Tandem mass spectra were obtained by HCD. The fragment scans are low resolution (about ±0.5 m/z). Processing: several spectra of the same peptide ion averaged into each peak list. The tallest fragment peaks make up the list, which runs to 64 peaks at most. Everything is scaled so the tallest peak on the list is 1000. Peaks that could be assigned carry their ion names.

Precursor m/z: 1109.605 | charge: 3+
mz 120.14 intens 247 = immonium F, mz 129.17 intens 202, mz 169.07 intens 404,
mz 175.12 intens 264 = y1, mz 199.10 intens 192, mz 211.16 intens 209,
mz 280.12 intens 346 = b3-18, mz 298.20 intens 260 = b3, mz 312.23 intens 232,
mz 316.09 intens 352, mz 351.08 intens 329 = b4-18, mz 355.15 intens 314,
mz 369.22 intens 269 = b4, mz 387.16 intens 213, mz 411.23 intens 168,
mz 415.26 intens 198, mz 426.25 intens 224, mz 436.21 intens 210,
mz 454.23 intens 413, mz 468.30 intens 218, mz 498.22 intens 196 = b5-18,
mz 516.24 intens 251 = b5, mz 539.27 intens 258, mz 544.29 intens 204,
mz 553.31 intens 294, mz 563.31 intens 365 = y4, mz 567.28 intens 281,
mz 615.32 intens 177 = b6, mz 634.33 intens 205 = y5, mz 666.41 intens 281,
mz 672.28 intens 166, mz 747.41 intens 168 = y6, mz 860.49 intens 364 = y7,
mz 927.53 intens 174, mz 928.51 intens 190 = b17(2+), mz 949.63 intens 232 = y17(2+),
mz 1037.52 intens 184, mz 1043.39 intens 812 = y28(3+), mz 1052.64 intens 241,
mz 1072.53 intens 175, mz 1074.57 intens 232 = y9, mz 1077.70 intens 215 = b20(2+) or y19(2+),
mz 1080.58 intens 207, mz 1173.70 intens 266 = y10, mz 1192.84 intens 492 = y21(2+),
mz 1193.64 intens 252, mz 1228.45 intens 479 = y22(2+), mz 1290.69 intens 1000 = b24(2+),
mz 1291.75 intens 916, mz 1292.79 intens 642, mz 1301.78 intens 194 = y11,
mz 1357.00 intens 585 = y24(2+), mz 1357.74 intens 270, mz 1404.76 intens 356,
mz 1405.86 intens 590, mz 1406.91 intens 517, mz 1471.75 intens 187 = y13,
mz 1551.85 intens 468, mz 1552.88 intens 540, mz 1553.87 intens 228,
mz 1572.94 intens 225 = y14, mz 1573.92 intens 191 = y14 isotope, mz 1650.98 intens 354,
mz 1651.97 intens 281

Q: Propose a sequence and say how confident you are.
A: EAPAFVEQATEQQILVTGIKVVDLLAPYQR
Confidence: 99%

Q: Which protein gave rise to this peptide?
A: ATP synthase subunit beta, mitochondrial (ATPB, P19023), residues 191 to 220.

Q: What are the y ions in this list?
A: y1, y4, y5, y6, y7, y9, y10, y11, y13, y14, y17, y21, y22, y24 and y28.

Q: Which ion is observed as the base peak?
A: What appears at m/z 1290.69 is b24(2+), namely the first 24 residues (EAPAFVEQATEQQILVTGIKVVDL), charge 2+.

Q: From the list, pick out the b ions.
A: b3, b4, b5, b6, b17 and b24.